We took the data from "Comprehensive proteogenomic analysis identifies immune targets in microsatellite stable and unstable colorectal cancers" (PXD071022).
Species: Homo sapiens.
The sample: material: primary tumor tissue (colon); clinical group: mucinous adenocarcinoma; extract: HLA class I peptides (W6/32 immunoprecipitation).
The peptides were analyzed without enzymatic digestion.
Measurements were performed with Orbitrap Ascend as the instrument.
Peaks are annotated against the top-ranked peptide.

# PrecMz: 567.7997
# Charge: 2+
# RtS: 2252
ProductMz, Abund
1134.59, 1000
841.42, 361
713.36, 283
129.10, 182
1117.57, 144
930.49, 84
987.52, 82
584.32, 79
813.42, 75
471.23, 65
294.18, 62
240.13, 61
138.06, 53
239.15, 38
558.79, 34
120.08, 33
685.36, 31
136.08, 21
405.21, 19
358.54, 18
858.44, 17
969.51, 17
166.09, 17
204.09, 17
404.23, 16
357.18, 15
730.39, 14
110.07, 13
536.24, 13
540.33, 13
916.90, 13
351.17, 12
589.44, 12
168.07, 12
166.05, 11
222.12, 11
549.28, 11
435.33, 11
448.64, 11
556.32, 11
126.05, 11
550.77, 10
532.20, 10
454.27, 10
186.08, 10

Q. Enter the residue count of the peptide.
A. Residues: 9.

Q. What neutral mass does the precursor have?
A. With 1.00728 as the proton mass, (m/z − 1.00728) × 2 = 1133.585 Da.

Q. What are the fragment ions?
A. 166.09 = y1; 294.18 = y2; 471.23 = b4; 584.32 = b5; 713.36 = b6; 357.18 = b6++; 841.42 = b7; 969.51 = b8; 404.23 = y3-H2O; 405.21 = y3-NH3; 556.32 = a5; 685.36 = a6; 813.42 = a7; 558.79 = parent-H2O++; 1134.59 = parent; 120.08 = F immonium

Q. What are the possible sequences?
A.
  RQGELEQKF, probability 0.99

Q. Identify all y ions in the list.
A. y1 and y2.

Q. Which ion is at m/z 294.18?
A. The annotation at m/z 294.18 is y2, which stands for the last 2 residues (KF), charge 1+.

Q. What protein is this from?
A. 3',5'-cyclic-AMP phosphodiesterase 7B (PDE7B, Q9NP56), residues 347 to 355.

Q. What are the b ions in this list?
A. b4, b5, b6, b7 and b8.